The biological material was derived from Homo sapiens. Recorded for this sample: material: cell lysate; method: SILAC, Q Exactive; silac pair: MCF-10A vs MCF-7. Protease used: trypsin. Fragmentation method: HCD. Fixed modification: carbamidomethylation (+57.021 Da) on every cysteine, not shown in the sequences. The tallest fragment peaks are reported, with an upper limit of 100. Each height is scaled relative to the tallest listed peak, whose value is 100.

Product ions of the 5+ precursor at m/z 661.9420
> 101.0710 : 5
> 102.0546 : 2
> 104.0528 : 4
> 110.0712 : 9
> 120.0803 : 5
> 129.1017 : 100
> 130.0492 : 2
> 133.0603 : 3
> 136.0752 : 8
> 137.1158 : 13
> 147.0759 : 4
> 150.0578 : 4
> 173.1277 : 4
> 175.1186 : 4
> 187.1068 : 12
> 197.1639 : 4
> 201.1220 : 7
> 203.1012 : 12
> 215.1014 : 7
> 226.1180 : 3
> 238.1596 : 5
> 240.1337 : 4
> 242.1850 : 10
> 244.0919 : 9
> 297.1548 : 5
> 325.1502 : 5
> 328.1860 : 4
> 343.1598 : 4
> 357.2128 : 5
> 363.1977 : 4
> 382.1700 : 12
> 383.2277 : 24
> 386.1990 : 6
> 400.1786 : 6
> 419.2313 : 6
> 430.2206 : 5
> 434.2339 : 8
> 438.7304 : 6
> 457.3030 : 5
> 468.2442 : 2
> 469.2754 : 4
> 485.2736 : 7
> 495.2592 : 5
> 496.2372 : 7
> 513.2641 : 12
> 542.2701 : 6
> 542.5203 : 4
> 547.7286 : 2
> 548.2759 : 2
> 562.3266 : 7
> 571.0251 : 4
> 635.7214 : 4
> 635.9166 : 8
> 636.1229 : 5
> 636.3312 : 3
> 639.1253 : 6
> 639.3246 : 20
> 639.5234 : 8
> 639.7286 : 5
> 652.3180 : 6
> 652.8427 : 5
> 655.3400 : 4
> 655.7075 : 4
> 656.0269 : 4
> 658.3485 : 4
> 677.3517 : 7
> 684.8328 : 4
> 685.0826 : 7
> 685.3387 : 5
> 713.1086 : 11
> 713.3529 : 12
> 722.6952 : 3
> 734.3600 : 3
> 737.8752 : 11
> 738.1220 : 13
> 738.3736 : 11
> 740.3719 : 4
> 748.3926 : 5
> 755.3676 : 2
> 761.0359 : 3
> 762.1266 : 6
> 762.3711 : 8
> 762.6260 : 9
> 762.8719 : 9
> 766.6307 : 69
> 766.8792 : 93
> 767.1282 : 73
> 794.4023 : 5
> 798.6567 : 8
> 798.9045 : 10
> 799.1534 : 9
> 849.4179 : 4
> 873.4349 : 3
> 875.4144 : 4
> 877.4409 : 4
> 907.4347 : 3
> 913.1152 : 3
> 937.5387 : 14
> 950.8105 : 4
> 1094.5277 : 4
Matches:
1) LKDVLLQVDDERRNAEQYKDQADKASTR as its M+1 isotope (fairly high)
Modified residues: none
Chemical formula: C138H230N44O50
Matched intensity: 14%
Backbone bonds with an ion: 13 of 27
Protein: Myosin-9 (MYH9, P35579)
Position in protein: 1844-1871
Stretches of unproven order: V4-D9, E11-K19, S26-T27
Marked peaks: {"immonium Q": 101.0710, "immonium E": 102.0546, "immonium Y": 136.0752, "y1": 175.1186, "b2": 242.1850, "b3": 357.2128, "y3": 363.1977, "y8-NH3++": 430.2206, "y4": 434.2339, "y8++": 438.7304, "y9++": 496.2372, "y5": 562.3266, "y27^5": 639.1253, "y27^5 isotope": 639.3246, "y27^5 2nd isotope": 639.5234, "y27^5 3rd isotope": 639.7286, "prec-NH3^5": 658.3485, "y6": 677.3517, "y18+++": 722.6952, "y7": 748.3926, "y19+++": 761.0359}